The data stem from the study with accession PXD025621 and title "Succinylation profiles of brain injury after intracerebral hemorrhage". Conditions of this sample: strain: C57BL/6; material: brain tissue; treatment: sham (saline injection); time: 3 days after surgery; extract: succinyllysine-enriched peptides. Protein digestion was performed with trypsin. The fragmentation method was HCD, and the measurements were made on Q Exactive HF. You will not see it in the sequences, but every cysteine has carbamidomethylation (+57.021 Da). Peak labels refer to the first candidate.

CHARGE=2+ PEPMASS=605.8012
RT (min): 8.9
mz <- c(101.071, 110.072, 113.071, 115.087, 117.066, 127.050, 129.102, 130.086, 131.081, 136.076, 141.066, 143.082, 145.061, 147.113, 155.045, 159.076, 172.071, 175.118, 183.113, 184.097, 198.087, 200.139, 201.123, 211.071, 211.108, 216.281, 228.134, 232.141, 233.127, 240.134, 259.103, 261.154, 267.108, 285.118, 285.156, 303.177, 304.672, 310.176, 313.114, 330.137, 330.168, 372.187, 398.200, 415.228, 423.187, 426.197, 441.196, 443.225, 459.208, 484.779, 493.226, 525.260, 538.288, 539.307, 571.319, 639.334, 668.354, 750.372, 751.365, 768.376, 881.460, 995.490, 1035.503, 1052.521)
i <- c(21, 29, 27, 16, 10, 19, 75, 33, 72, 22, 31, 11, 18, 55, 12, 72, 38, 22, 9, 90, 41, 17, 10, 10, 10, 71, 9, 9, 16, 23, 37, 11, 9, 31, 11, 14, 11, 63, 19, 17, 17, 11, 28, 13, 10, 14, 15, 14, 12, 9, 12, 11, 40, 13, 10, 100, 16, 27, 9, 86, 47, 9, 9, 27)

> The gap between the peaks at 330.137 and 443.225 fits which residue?
Gap: 113.088 | Match: leucine or isoleucine (L/I) | Residue mass: 113.084

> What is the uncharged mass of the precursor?
Neutral mass = 2 × (m/z − 1.00728) = 1209.588 Da.

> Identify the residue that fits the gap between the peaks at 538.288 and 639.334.
Gap: 101.046 | Match: threonine (T) | Residue mass: 101.048

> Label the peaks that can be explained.
m/z 147.113: y1 +K
m/z 310.176: y2 +Y
m/z 538.288: y3 +K[+100.0160]
m/z 639.334: y4 +T
m/z 768.376: y5 +E
m/z 881.460: y6 +L
m/z 1052.521: y8 +GN
m/z 159.076: b2 +AS
m/z 330.137: b4 +GN
m/z 443.225: b5 +L
m/z 129.102: y1-H2O
m/z 130.086: y1-NH3
m/z 750.372: y5-H2O
m/z 1035.503: y8-NH3
m/z 141.066: b2-H2O
m/z 198.087: b3-H2O
m/z 313.114: b4-NH3
m/z 426.197: b5-NH3
m/z 131.081: a2
m/z 415.228: a5
m/z 117.066: internal-SG-CO
m/z 127.050: internal-SG-H2O
m/z 145.061: internal-SG
m/z 172.071: internal-GN
m/z 200.139: internal-NL-CO
m/z 228.134: internal-NL
m/z 259.103: internal-SGN
m/z 285.156: internal-GNL
m/z 330.168: internal-TK[+100.0160]
m/z 372.187: internal-SGNL
m/z 441.196: internal-ETK[+100.0160]-H2O
m/z 459.208: internal-ETK[+100.0160]
m/z 493.226: internal-TK[+100.0160]Y
m/z 136.076: immonium Y

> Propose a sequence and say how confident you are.
#1 ASGNLETK[+100.0160]YK (near certain, 99%)

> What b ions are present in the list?
b2, b4 and b5.